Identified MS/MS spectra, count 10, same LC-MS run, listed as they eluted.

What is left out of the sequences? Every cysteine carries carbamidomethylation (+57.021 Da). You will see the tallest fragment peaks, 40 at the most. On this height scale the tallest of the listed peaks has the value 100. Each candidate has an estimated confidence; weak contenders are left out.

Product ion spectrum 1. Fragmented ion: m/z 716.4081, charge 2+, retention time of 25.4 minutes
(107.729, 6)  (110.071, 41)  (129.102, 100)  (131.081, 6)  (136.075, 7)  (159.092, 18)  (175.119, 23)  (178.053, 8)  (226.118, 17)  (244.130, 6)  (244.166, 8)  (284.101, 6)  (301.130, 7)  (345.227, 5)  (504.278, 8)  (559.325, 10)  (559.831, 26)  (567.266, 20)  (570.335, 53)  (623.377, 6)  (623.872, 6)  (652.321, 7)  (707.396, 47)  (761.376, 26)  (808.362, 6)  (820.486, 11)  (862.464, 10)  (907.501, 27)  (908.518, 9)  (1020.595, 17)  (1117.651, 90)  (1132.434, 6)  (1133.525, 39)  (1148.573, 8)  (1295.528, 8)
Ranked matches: {"ADKPLSIHPQGIR": "very strong"}
Elemental formula: C63H106N20O18 | Monoisotopic mass: 1430.7994 Da
Marked peaks:
(107.729, 6)(n/a)  (110.071, 41)(Imm-H)  (129.102, 100)(n/a)  (131.081, 6)(n/a)  (136.075, 7)(n/a)  (159.092, 18)(n/a)  (175.119, 23)(y1)  (178.053, 8)(n/a)  (226.118, 17)(internal PQ)  (244.130, 6)(internal DK)  (244.166, 8)(n/a)  (284.101, 6)(n/a)  (301.130, 7)(n/a)  (345.227, 5)(y3)  (504.278, 8)(n/a)  (559.325, 10)(y10^2+)  (559.831, 26)(n/a)  (567.266, 20)(n/a)  (570.335, 53)(y5)  (623.377, 6)(y11^2+)  (623.872, 6)(n/a)  (652.321, 7)(n/a)  (707.396, 47)(y6)  (761.376, 26)(n/a)  (808.362, 6)(n/a)  (820.486, 11)(y7)  (862.464, 10)(b8)  (907.501, 27)(y8)  (908.518, 9)(n/a)  (1020.595, 17)(y9)  (1117.651, 90)(y10)  (1132.434, 6)(n/a)  (1133.525, 39)(n/a)  (1148.573, 8)(n/a)  (1295.528, 8)(n/a)

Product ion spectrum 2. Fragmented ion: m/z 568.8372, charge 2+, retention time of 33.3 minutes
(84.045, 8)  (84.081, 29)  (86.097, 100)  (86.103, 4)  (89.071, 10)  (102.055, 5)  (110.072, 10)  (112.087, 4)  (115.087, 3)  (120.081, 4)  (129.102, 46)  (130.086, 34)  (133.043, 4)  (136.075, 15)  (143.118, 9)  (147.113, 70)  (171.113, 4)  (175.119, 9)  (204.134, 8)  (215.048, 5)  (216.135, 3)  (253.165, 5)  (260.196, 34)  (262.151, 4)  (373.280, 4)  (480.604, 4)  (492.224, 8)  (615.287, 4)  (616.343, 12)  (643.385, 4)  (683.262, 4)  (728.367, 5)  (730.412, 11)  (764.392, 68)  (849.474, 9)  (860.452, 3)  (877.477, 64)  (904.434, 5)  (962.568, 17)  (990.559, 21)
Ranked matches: {"LRYTTEIIK": "strong"}
Elemental formula: C52H89N13O15 | Monoisotopic mass: 1135.6601 Da
Marked peaks:
(84.045, 8)(Imm-E-H2O)  (84.081, 29)(Imm-K-NH3)  (86.097, 100)(Imm-L/I)  (86.103, 4)(n/a)  (89.071, 10)(n/a)  (102.055, 5)(Imm-E)  (110.072, 10)(n/a)  (112.087, 4)(Imm-R-NH3)  (115.087, 3)(n/a)  (120.081, 4)(n/a)  (129.102, 46)(y1-H2O)  (130.086, 34)(y1-NH3)  (133.043, 4)(n/a)  (136.075, 15)(Imm-Y)  (143.118, 9)(n/a)  (147.113, 70)(y1)  (171.113, 4)(n/a)  (175.119, 9)(n/a)  (204.134, 8)(n/a)  (215.048, 5)(n/a)  (216.135, 3)(n/a)  (253.165, 5)(b2-NH3)  (260.196, 34)(y2)  (262.151, 4)(n/a)  (373.280, 4)(y3)  (480.604, 4)(n/a)  (492.224, 8)(n/a)  (615.287, 4)(n/a)  (616.343, 12)(n/a)  (643.385, 4)(n/a)  (683.262, 4)(n/a)  (728.367, 5)(n/a)  (730.412, 11)(n/a)  (764.392, 68)(b6)  (849.474, 9)(y7-H2O)  (860.452, 3)(b7-NH3)  (877.477, 64)(b7)  (904.434, 5)(n/a)  (962.568, 17)(a8)  (990.559, 21)(b8)

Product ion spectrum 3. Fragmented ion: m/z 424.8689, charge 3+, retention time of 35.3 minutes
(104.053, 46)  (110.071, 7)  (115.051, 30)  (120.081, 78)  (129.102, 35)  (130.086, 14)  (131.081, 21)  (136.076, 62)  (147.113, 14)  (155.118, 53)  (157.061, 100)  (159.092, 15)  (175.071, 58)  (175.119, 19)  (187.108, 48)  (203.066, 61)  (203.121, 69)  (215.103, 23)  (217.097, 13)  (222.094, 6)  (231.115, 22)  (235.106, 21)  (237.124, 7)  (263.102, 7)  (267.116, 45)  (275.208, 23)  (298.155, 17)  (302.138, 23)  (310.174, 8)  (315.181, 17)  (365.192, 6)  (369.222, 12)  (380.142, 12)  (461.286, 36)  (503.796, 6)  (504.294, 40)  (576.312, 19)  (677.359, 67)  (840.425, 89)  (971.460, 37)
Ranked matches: {"SDVMYTDWKK": "very strong"}
Elemental formula: C57H85N13O18S | Monoisotopic mass: 1271.5856 Da
Marked peaks:
(104.053, 46)(Imm-M)  (110.071, 7)(n/a)  (115.051, 30)(n/a)  (120.081, 78)(n/a)  (129.102, 35)(y1-H2O)  (130.086, 14)(y1-NH3)  (131.081, 21)(n/a)  (136.076, 62)(Imm-Y)  (147.113, 14)(y1)  (155.118, 53)(n/a)  (157.061, 100)(n/a)  (159.092, 15)(Imm-W)  (175.071, 58)(a2)  (175.119, 19)(n/a)  (187.108, 48)(internal DV-CO)  (203.066, 61)(b2)  (203.121, 69)(internal VM-CO)  (215.103, 23)(internal DV)  (217.097, 13)(n/a)  (222.094, 6)(n/a)  (231.115, 22)(internal VM)  (235.106, 21)(n/a)  (237.124, 7)(n/a)  (263.102, 7)(n/a)  (267.116, 45)(n/a)  (275.208, 23)(y2)  (298.155, 17)(n/a)  (302.138, 23)(b3)  (310.174, 8)(n/a)  (315.181, 17)(internal WK)  (365.192, 6)(n/a)  (369.222, 12)(n/a)  (380.142, 12)(internal YTD)  (461.286, 36)(y3)  (503.796, 6)(n/a)  (504.294, 40)(n/a)  (576.312, 19)(y4)  (677.359, 67)(y5)  (840.425, 89)(y6)  (971.460, 37)(y7)

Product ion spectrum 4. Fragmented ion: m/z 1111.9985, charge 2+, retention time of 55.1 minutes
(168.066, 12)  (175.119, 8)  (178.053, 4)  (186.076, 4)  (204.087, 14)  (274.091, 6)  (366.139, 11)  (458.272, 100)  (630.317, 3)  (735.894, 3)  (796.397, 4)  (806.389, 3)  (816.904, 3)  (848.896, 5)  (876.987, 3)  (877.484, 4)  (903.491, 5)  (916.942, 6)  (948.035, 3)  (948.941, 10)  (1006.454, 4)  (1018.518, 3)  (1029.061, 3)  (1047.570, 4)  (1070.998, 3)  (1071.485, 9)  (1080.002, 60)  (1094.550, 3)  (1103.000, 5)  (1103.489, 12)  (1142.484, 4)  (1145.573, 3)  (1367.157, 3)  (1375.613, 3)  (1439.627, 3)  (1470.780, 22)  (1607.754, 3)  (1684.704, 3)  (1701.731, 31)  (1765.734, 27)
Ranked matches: {"NPDAEIRPWCYTM(ox)DPSVR": "strong"}
Elemental formula: C95H143N27O31S2 | Monoisotopic mass: 2221.9885 Da
Marked peaks:
(168.066, 12)(n/a)  (175.119, 8)(y1)  (178.053, 4)(n/a)  (186.076, 4)(n/a)  (204.087, 14)(n/a)  (274.091, 6)(n/a)  (366.139, 11)(n/a)  (458.272, 100)(y4)  (630.317, 3)(n/a)  (735.894, 3)(n/a)  (796.397, 4)(b7)  (806.389, 3)(n/a)  (816.904, 3)(y13-CH4SO^2+)  (848.896, 5)(y13^2+)  (876.987, 3)(n/a)  (877.484, 4)(n/a)  (903.491, 5)(n/a)  (916.942, 6)(y15-CH4SO^2+)  (948.035, 3)(n/a)  (948.941, 10)(y15^2+)  (1006.454, 4)(y16^2+)  (1018.518, 3)(n/a)  (1029.061, 3)(n/a)  (1047.570, 4)(n/a)  (1070.998, 3)(n/a)  (1071.485, 9)(n/a)  (1080.002, 60)(prec-CH4SO^2+)  (1094.550, 3)(n/a)  (1103.000, 5)(prec-H2O^2+)  (1103.489, 12)(prec-NH3^2+)  (1142.484, 4)(n/a)  (1145.573, 3)(n/a)  (1367.157, 3)(n/a)  (1375.613, 3)(n/a)  (1439.627, 3)(n/a)  (1470.780, 22)(n/a)  (1607.754, 3)(n/a)  (1684.704, 3)(n/a)  (1701.731, 31)(b14-CH4SO)  (1765.734, 27)(b14)

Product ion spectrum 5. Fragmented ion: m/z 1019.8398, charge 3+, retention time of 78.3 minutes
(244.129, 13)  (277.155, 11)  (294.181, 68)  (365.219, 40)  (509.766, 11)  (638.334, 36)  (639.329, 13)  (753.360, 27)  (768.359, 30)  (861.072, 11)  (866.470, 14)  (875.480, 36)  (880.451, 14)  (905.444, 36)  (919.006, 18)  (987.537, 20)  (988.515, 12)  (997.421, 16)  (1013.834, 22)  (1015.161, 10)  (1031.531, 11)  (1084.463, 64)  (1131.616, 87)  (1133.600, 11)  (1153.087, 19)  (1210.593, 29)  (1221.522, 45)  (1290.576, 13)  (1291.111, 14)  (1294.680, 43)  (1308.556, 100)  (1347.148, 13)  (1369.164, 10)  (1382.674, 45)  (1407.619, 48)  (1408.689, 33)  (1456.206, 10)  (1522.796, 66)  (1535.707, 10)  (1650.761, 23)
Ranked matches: {"AFSDRNTLIIYLDKVSHSEDDCLAFK": "very strong"}
Elemental formula: C135H209N35O44S | Monoisotopic mass: 3056.4913 Da
Marked peaks:
(244.129, 13)(internal DK)  (277.155, 11)(y2-NH3)  (294.181, 68)(y2)  (365.219, 40)(y3)  (509.766, 11)(b9^2+)  (638.334, 36)(y5)  (639.329, 13)(b11-NH3^2+)  (753.360, 27)(y6)  (768.359, 30)(y13^2+)  (861.072, 11)(n/a)  (866.470, 14)(b15-H2O^2+)  (875.480, 36)(b15^2+)  (880.451, 14)(n/a)  (905.444, 36)(b8)  (919.006, 18)(b16^2+)  (987.537, 20)(b17^2+)  (988.515, 12)(n/a)  (997.421, 16)(y8)  (1013.834, 22)(prec-H2O^3+)  (1015.161, 10)(n/a)  (1031.531, 11)(n/a)  (1084.463, 64)(y9)  (1131.616, 87)(b10)  (1133.600, 11)(n/a)  (1153.087, 19)(b20^2+)  (1210.593, 29)(b21^2+)  (1221.522, 45)(y10)  (1290.576, 13)(n/a)  (1291.111, 14)(n/a)  (1294.680, 43)(b11)  (1308.556, 100)(y11)  (1347.148, 13)(b23^2+)  (1369.164, 10)(n/a)  (1382.674, 45)(b24^2+)  (1407.619, 48)(y12)  (1408.689, 33)(n/a)  (1456.206, 10)(b25^2+)  (1522.796, 66)(b13)  (1535.707, 10)(y13)  (1650.761, 23)(y14)

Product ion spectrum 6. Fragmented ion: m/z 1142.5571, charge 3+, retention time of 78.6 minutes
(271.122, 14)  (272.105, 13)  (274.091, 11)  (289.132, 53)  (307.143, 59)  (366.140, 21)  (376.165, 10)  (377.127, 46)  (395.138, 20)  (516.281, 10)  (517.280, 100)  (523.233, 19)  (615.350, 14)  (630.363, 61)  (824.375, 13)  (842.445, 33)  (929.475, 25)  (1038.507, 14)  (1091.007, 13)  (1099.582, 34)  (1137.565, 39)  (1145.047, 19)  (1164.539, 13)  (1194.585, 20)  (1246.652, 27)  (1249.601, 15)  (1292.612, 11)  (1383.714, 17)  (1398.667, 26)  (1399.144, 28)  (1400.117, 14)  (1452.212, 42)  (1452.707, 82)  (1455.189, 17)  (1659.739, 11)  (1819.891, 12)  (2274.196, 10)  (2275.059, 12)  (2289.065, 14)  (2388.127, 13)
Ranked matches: {"FSCKPGFTIVGPNSVQCYHFGLSPDLPICK": "strong"}
Elemental formula: C155H233N39O43S3 | Monoisotopic mass: 3424.6407 Da
Marked peaks:
(271.122, 14)(n/a)  (272.105, 13)(n/a)  (274.091, 11)(n/a)  (289.132, 53)(y2-H2O)  (307.143, 59)(y2)  (366.140, 21)(n/a)  (376.165, 10)(internal SCK)  (377.127, 46)(b3-H2O)  (395.138, 20)(b3)  (516.281, 10)(internal PGFTI)  (517.280, 100)(y4)  (523.233, 19)(b4)  (615.350, 14)(internal PGFTIV)  (630.363, 61)(y5)  (824.375, 13)(b7)  (842.445, 33)(y7)  (929.475, 25)(y8)  (1038.507, 14)(b9)  (1091.007, 13)(n/a)  (1099.582, 34)(y10)  (1137.565, 39)(b10)  (1145.047, 19)(y20^2+)  (1164.539, 13)(n/a)  (1194.585, 20)(n/a)  (1246.652, 27)(y11)  (1249.601, 15)(n/a)  (1292.612, 11)(b23^2+)  (1383.714, 17)(y12)  (1398.667, 26)(n/a)  (1399.144, 28)(n/a)  (1400.117, 14)(n/a)  (1452.212, 42)(y26^2+)  (1452.707, 82)(y26^2+ isotope)  (1455.189, 17)(b26^2+)  (1659.739, 11)(n/a)  (1819.891, 12)(n/a)  (2274.196, 10)(n/a)  (2275.059, 12)(n/a)  (2289.065, 14)(y20)  (2388.127, 13)(y21)

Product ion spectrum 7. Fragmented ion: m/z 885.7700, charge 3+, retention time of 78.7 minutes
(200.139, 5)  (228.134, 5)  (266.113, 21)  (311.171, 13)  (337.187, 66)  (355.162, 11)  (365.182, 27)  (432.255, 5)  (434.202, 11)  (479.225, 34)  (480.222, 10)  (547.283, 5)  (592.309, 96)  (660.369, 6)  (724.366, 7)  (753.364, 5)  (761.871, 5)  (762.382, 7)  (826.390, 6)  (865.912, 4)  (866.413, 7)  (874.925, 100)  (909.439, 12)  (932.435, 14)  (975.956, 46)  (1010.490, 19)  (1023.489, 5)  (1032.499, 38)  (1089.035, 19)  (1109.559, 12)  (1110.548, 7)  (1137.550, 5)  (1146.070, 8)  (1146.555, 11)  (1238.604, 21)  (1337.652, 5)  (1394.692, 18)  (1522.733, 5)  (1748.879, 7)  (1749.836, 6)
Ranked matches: {"(pyro)-QGPVNLLSDPEQGVEVTGQYEREK": "very strong"}
Elemental formula: C114H179N31O42 | Monoisotopic mass: 2654.2824 Da
Marked peaks:
(200.139, 5)(internal NL-CO)  (228.134, 5)(internal NL)  (266.113, 21)(b3)  (311.171, 13)(internal PVN)  (337.187, 66)(a4)  (355.162, 11)(internal PEQ)  (365.182, 27)(b4)  (432.255, 5)(y3)  (434.202, 11)(n/a)  (479.225, 34)(b5)  (480.222, 10)(n/a)  (547.283, 5)(n/a)  (592.309, 96)(b6)  (660.369, 6)(n/a)  (724.366, 7)(y5)  (753.364, 5)(y13-NH3^2+)  (761.871, 5)(y13^2+)  (762.382, 7)(n/a)  (826.390, 6)(y14^2+)  (865.912, 4)(y15-H2O^2+)  (866.413, 7)(y15-NH3^2+)  (874.925, 100)(y15^2+)  (909.439, 12)(y7)  (932.435, 14)(y16^2+)  (975.956, 46)(y17^2+)  (1010.490, 19)(y8)  (1023.489, 5)(y18-H2O^2+)  (1032.499, 38)(y18^2+)  (1089.035, 19)(y19^2+)  (1109.559, 12)(y9)  (1110.548, 7)(n/a)  (1137.550, 5)(y20-NH3^2+)  (1146.070, 8)(y20^2+)  (1146.555, 11)(n/a)  (1238.604, 21)(y10)  (1337.652, 5)(y11)  (1394.692, 18)(y12)  (1522.733, 5)(y13)  (1748.879, 7)(n/a)  (1749.836, 6)(n/a)

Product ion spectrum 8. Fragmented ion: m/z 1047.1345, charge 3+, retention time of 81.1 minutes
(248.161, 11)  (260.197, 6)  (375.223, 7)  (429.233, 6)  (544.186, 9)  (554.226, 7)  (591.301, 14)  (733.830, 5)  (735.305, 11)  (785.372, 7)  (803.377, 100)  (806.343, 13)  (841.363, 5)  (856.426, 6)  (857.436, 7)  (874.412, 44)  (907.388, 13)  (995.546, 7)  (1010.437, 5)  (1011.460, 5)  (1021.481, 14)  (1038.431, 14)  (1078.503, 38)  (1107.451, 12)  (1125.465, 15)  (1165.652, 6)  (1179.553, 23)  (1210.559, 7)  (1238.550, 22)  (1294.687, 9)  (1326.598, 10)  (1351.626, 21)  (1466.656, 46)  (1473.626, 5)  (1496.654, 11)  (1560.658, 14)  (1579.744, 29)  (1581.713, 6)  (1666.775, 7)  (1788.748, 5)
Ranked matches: {"YRGDQDATMSILDISM(ox)M(ox)TGFAPDTDDLK": "very strong"}
Elemental formula: C131H207N33O50S3 | Monoisotopic mass: 3138.3832 Da
Marked peaks:
(248.161, 11)(n/a)  (260.197, 6)(y2)  (375.223, 7)(y3)  (429.233, 6)(internal SILD)  (544.186, 9)(internal PDTDD)  (554.226, 7)(b10-H2O^2+)  (591.301, 14)(y5)  (733.830, 5)(b13^2+)  (735.305, 11)(b6)  (785.372, 7)(y7-H2O)  (803.377, 100)(y7)  (806.343, 13)(b7)  (841.363, 5)(n/a)  (856.426, 6)(n/a)  (857.436, 7)(n/a)  (874.412, 44)(y8)  (907.388, 13)(b8)  (995.546, 7)(n/a)  (1010.437, 5)(a9)  (1011.460, 5)(n/a)  (1021.481, 14)(y9)  (1038.431, 14)(b9)  (1078.503, 38)(y10)  (1107.451, 12)(b10-H2O)  (1125.465, 15)(b10)  (1165.652, 6)(n/a)  (1179.553, 23)(y11)  (1210.559, 7)(a11)  (1238.550, 22)(b11)  (1294.687, 9)(n/a)  (1326.598, 10)(y12)  (1351.626, 21)(b12)  (1466.656, 46)(b13)  (1473.626, 5)(y13)  (1496.654, 11)(y14-CH4SO)  (1560.658, 14)(y14)  (1579.744, 29)(b14)  (1581.713, 6)(n/a)  (1666.775, 7)(b15)  (1788.748, 5)(y16)

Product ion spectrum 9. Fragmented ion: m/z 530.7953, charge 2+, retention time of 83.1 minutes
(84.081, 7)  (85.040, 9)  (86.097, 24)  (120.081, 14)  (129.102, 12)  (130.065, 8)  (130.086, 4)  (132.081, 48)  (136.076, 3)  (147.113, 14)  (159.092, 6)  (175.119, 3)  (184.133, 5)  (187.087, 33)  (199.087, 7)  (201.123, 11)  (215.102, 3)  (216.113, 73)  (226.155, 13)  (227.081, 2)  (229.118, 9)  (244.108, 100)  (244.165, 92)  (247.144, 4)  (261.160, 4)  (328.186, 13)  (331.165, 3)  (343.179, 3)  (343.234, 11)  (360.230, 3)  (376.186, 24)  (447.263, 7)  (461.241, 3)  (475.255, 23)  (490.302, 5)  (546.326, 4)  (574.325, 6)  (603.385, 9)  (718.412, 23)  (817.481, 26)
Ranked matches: {"GWVDLFVPK": "very strong"}
Elemental formula: C53H77N11O12 | Monoisotopic mass: 1059.5753 Da
Marked peaks:
(84.081, 7)(Imm-K-NH3)  (85.040, 9)(n/a)  (86.097, 24)(Imm-L/I)  (120.081, 14)(Imm-F)  (129.102, 12)(y1-H2O)  (130.065, 8)(n/a)  (130.086, 4)(y1-NH3)  (132.081, 48)(n/a)  (136.076, 3)(n/a)  (147.113, 14)(y1)  (159.092, 6)(Imm-W)  (175.119, 3)(n/a)  (184.133, 5)(n/a)  (187.087, 33)(n/a)  (199.087, 7)(n/a)  (201.123, 11)(internal DL-CO)  (215.102, 3)(internal VD)  (216.113, 73)(a2)  (226.155, 13)(y2-H2O)  (227.081, 2)(n/a)  (229.118, 9)(internal DL)  (244.108, 100)(b2)  (244.165, 92)(y2)  (247.144, 4)(internal FV)  (261.160, 4)(internal LF)  (328.186, 13)(internal VDL)  (331.165, 3)(n/a)  (343.179, 3)(b3)  (343.234, 11)(y3)  (360.230, 3)(internal LFV)  (376.186, 24)(internal DLF)  (447.263, 7)(n/a)  (461.241, 3)(n/a)  (475.255, 23)(internal VDLF)  (490.302, 5)(y4)  (546.326, 4)(n/a)  (574.325, 6)(n/a)  (603.385, 9)(y5)  (718.412, 23)(y6)  (817.481, 26)(y7)

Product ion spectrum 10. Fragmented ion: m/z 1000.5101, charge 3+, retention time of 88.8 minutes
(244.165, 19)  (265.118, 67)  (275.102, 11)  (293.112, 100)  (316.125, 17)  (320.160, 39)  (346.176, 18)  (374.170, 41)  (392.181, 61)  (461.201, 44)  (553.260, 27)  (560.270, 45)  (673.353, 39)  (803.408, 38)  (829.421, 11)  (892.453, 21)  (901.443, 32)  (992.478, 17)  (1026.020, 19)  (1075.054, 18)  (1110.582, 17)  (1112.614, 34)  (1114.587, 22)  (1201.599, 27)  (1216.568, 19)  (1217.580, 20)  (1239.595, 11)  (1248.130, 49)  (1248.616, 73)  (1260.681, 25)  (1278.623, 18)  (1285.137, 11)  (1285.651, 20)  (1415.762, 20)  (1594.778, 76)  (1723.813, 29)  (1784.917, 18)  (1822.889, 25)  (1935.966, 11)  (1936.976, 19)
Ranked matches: {"EYVLPSFEVIVEPTEKFYYIYNEK": "strong"}
Elemental formula: C145H207N27O42 | Monoisotopic mass: 2998.4892 Da
Marked peaks:
(244.165, 19)(n/a)  (265.118, 67)(a2)  (275.102, 11)(b2-H2O)  (293.112, 100)(b2)  (316.125, 17)(n/a)  (320.160, 39)(n/a)  (346.176, 18)(n/a)  (374.170, 41)(b3-H2O)  (392.181, 61)(b3)  (461.201, 44)(internal PSFE)  (553.260, 27)(y4)  (560.270, 45)(internal PSFEV)  (673.353, 39)(internal PSFEVI)  (803.408, 38)(n/a)  (829.421, 11)(y6)  (892.453, 21)(n/a)  (901.443, 32)(n/a)  (992.478, 17)(y7)  (1026.020, 19)(n/a)  (1075.054, 18)(n/a)  (1110.582, 17)(n/a)  (1112.614, 34)(n/a)  (1114.587, 22)(n/a)  (1201.599, 27)(n/a)  (1216.568, 19)(n/a)  (1217.580, 20)(n/a)  (1239.595, 11)(y20-NH3^2+)  (1248.130, 49)(y20^2+)  (1248.616, 73)(n/a)  (1260.681, 25)(n/a)  (1278.623, 18)(n/a)  (1285.137, 11)(n/a)  (1285.651, 20)(n/a)  (1415.762, 20)(n/a)  (1594.778, 76)(y12)  (1723.813, 29)(y13)  (1784.917, 18)(n/a)  (1822.889, 25)(y14)  (1935.966, 11)(y15)  (1936.976, 19)(y15 isotope)

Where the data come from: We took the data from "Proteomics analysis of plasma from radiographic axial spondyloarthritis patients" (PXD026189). The analysed material came from Homo sapiens. Experimental condition: material: depleted plasma; treatment: adalimumab; clinical group: axial spondyloarthritis, non-responder. Enzyme: trypsin. The mass spectrometer was Q Exactive HF.